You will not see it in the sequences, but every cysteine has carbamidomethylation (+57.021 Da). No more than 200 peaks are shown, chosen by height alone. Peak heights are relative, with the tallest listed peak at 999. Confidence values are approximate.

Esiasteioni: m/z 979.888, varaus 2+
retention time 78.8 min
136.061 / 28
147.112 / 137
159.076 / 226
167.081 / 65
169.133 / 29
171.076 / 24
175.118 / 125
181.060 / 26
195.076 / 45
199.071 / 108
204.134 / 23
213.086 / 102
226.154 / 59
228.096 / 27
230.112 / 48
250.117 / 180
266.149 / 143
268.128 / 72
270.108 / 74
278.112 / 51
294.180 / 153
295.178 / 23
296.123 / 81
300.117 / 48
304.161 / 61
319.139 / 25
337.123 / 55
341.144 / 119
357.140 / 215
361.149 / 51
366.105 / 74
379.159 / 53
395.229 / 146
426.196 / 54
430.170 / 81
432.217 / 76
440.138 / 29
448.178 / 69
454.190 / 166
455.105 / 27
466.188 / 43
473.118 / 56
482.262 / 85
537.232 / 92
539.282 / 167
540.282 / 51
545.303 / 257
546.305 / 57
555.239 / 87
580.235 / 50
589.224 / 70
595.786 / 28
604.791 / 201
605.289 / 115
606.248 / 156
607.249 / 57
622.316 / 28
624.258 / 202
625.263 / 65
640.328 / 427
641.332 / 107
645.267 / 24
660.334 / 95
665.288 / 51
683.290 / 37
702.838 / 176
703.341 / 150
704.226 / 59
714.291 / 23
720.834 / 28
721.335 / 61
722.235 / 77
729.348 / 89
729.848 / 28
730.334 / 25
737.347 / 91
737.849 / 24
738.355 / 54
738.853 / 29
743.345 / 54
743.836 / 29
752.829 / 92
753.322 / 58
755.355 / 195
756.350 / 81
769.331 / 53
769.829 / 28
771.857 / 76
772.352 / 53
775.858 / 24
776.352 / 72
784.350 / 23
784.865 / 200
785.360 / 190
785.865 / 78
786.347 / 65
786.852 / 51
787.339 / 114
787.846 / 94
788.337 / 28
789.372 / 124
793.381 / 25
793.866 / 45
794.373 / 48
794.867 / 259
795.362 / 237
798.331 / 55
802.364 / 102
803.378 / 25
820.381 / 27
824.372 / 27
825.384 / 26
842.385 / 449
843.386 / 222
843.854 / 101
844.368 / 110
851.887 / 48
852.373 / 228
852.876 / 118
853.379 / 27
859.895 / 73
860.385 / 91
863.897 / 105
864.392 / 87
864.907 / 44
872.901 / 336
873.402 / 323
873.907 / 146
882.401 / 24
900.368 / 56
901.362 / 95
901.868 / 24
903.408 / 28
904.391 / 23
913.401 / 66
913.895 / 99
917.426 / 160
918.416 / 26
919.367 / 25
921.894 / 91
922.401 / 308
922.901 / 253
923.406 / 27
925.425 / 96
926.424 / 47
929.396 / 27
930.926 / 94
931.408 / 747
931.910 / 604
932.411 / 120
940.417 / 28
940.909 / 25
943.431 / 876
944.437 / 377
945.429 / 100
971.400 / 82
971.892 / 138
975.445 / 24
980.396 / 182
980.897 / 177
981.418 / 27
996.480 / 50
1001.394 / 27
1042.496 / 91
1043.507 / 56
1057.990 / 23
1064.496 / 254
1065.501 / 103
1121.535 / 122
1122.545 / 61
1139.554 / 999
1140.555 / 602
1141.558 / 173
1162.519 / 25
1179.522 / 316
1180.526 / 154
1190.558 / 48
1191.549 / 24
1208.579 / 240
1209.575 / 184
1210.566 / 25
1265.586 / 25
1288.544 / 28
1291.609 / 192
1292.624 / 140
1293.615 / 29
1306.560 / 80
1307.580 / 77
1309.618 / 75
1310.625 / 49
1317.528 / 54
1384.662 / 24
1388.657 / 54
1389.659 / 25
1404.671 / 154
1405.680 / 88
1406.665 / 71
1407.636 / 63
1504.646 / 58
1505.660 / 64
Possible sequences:
1. SAES[Phospho]PTS[Phospho]PVTSDTGSTFK - almost certain, 99%
Theoretical neutral mass: 1957.7595 Da
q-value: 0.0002
Precursor neutral mass: 1957.761 Da
Order not shown by the fragments: S1-A2, E3-S4, P5-T6
Ions assigned:
* 147.112 = y1
* 159.076 = b2
* 270.108 = b3-H2O
* 294.180 = y2
* 357.140 = b4-H3PO4
* 366.105 = internal S[Phospho]PT
* 395.229 = y3
* 454.190 = b5-H3PO4
* 482.262 = y4
* 539.282 = y5
* 540.282 = y5 13C
* 555.239 = b6-H3PO4
* 604.791 = y12-H3PO4^2
* 605.289 = y12-H3PO4^2 13C
* 622.316 = y6-H2O
* 640.328 = y6
* 641.332 = y6 13C
* 645.267 = y12-NH3^2
* 722.235 = b7-H3PO4
* 737.347 = y7-H2O
* 738.355 = y7-H2O 13C
* 752.829 = y14^2
* 755.355 = y7
* 787.339 = y15-H3PO4^2
* 787.846 = y15-H3PO4^2 13C
* 824.372 = y8-H2O
* 842.385 = y8
* 843.386 = y8 13C
* 925.425 = y9-H2O
* 926.424 = y9-H2O 13C
* 943.431 = y9
* 944.437 = y9 13C
* 1042.496 = y10
* 1043.507 = y10 13C
* 1121.535 = y11-H2O
* 1122.545 = y11-H2O 13C
* 1139.554 = y11
* 1140.555 = y11 13C
* 1141.558 = y11 13C2
* 1208.579 = y12-H3PO4
* 1209.575 = y12-H3PO4 13C
* 1288.544 = y12-H2O
* 1306.560 = y12
* 1309.618 = y13-H3PO4
* 1310.625 = y13-H3PO4 13C
* 1406.665 = y14-H3PO4
* 1504.646 = y14
* 1505.660 = y14 13C

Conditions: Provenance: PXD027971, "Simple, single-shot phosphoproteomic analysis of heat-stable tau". Species listed for the study: Macaca mulatta and Rattus norvegicus. Sample conditions: material: dorsolateral prefrontal cortex; time: 7 years of age; age group: young; extract: heat-stable fraction, TiO2 phosphopeptide enrichment. Protease for the digest: trypsin. Which instrument? Q Exactive.